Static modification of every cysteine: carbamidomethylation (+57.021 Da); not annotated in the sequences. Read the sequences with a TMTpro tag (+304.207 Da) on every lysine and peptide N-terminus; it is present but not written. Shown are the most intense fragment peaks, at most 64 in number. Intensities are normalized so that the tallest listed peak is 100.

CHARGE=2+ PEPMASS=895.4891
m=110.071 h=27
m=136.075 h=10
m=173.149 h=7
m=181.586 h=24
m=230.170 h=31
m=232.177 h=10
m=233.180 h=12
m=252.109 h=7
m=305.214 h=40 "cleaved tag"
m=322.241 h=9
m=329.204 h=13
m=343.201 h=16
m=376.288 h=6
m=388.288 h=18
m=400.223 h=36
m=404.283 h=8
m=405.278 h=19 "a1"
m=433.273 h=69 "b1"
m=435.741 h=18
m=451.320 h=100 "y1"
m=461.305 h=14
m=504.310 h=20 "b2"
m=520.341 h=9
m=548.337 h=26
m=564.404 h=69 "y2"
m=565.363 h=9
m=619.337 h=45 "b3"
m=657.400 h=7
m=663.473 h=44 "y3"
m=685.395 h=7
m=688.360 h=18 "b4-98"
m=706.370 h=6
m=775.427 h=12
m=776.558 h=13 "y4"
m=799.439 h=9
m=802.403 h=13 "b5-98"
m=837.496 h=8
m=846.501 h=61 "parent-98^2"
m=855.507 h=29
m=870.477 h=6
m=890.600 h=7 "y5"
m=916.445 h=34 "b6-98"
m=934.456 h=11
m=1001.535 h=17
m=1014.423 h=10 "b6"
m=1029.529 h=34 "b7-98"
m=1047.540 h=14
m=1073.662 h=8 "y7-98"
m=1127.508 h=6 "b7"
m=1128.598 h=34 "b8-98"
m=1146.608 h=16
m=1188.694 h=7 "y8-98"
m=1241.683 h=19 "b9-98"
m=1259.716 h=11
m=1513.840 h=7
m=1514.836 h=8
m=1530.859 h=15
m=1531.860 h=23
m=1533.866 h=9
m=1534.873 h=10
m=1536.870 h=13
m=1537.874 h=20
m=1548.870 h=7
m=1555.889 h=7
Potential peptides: {"QADS[Phospho]NNIVIK": "very strong"}
Molecular formula: C62[13C]14H131N16[15N]4O26P
Monoisotopic mass: 1788.9632 Da
Precursor error: +0.2 ppm
Explained intensity: 54%
Cleavages seen: 8 of 9
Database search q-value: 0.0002
Protein match: RNA-binding protein, putative (PF3D7_0927600, Q8I2N3)
Location: 441-450

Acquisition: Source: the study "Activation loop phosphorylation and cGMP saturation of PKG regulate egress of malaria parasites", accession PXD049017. The biological source of the sample is Plasmodium falciparum 3D7. Experimental condition: strain: 3D7; material: schizonts; treatment: compound 2 for 2 h then washout for 15 min; extract: phosphopeptides (SMOAC TiO2 and Fe-NTA), high pH reversed-phase fraction; tmt mix: PKG-GFP control, pkg T695A and pkg T695E lines (rapamycin treated), 3 biological x 2 technical replicates; fraction: 4. Protease for the digest: trypsin. Peptides were fragmented with HCD and the spectra were recorded on Orbitrap Eclipse.